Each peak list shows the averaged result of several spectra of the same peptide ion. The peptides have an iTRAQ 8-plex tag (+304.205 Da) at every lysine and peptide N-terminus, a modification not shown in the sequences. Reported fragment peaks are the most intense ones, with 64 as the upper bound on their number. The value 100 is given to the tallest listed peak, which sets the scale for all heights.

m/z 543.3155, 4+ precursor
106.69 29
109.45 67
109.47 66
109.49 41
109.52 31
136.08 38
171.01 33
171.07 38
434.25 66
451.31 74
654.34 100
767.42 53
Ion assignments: y1 +K (451.31) | b1 +E (434.25) | b3 +YG (654.34) | b4 +L (767.42) | Imm-Y (136.08)
Interpretation: EYGLIDGVIMNPLK [0.90]
Molecular formula: C85[13C]14H164N22[15N]2O27S; Calculated monoisotopic mass: 2169.2329 Da; Share of listed intensity explained: 52%; Protein match: ATP-dependent Clp protease proteolytic subunit 5, chloroplastic (CLPP5, Q9S834); Protein's organism: Arabidopsis thaliana

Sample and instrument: Taxon: Arabidopsis thaliana. Fragmented using HCD.